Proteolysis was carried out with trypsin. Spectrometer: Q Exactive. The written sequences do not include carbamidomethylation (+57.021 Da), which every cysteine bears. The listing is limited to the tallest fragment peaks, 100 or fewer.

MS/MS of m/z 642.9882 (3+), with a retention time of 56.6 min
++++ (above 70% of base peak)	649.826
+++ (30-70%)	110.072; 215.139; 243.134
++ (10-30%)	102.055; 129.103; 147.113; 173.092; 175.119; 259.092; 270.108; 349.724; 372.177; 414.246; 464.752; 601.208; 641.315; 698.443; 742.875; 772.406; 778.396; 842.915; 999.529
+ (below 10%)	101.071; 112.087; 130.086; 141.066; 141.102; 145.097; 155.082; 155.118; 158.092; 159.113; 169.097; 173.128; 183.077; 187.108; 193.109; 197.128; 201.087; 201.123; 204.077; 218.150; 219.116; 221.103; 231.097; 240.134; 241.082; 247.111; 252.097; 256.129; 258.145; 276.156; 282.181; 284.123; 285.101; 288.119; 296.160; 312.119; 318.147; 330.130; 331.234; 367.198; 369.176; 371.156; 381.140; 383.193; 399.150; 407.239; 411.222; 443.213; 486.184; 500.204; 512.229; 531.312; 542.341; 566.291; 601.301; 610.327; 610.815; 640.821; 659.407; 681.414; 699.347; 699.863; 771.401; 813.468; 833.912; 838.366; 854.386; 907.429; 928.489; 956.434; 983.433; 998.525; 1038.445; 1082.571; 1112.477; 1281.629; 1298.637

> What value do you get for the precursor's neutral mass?
By the relation M = (m/z − 1.00728) × 3, M is 1925.943 Da.

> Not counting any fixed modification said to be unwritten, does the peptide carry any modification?
None to report.

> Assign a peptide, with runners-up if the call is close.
{"LEEASVPASDDDKRPAAR": 0.99}

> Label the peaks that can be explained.
649.826 y12(2+) | 215.139 a2 | 243.134 b2 | 175.119 y1 | 349.724 y6(2+) | 742.875 y14(2+) | 842.915 y16(2+) | 414.246 y4 | 698.443 y6 | 778.396 y15(2+) | 372.177 b3 | 102.055 immonium E | 641.315 y12-17(2+) | 259.092 internal EE | 601.208 internal PASDDD | 464.752 y8(2+) | 173.092 internal EA-28 | 270.108 internal EAS-18 | 201.087 internal EA | 141.102 internal PA-28 | 169.097 internal PA | 640.821 y12-18(2+) | 330.130 internal EEA | 407.239 y7(2+) | 833.912 y16-18(2+) | 159.113 internal SV-28 | 183.077 internal EA-18 | 240.134 internal PAA | 928.489 y8 | 241.082 internal EE-18 | 288.119 internal EAS | 312.119 internal EEA-18 | 601.301 y11(2+) | 197.128 internal VP | 112.087 immonium R-17 | 1281.629 y12-17 | 258.145 internal ASV | 371.156 internal PASD | 443.213 b4 | 907.429 y17(2+) | 231.097 internal EE-28 | 187.108 internal SV | 486.184 internal PASDD | 813.468 y7 | 681.414 y6-17 | 158.092 y1-17 | 1298.637 y12 | 256.129 internal PAS

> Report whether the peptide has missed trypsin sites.
1, C-terminal to K13.

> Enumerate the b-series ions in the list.
b2, b3 and b4.